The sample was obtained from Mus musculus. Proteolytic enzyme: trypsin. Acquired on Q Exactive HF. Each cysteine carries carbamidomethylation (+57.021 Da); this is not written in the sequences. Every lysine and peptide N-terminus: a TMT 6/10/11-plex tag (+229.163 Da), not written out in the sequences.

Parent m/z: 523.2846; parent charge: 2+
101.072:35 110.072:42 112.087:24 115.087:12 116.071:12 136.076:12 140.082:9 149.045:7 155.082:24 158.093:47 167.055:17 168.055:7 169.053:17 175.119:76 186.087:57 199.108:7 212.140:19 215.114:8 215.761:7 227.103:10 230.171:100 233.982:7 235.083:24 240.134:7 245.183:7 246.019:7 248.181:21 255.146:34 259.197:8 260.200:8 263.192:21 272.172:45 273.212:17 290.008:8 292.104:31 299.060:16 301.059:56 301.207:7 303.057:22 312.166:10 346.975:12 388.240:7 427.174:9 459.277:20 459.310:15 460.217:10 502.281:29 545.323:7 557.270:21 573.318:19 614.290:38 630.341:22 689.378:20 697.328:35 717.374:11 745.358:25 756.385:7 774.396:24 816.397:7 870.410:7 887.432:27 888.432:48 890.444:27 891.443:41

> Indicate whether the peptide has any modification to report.
No, nothing to report.

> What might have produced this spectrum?
ASGGAGSGPR
Est. probability: 99%

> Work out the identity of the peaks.
112.087 [imm R-NH3], 158.093 [y1-NH3], 175.119 [y1], 186.087 [int(GGA)], 230.171 [cleaved tag], 255.146 [y2-NH3], 272.172 [y2], 273.212 [a1], 301.207 [b1], 312.166 [y3-NH3], 388.240 [b2], 502.281 [b4], 545.323 [a5], 573.318 [b5], 630.341 [b6], 689.378 [a7], 717.374 [b7], 745.358 [y9], 756.385 [b8-H2O], 774.396 [b8]

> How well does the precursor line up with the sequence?
The calculated m/z comes out at 523.2830, for an error of +3.0 ppm.

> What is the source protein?
SLAIN motif-containing protein 2 (Slain2, Q8CI08), residues 75 to 84.

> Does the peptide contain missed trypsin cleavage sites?
None present.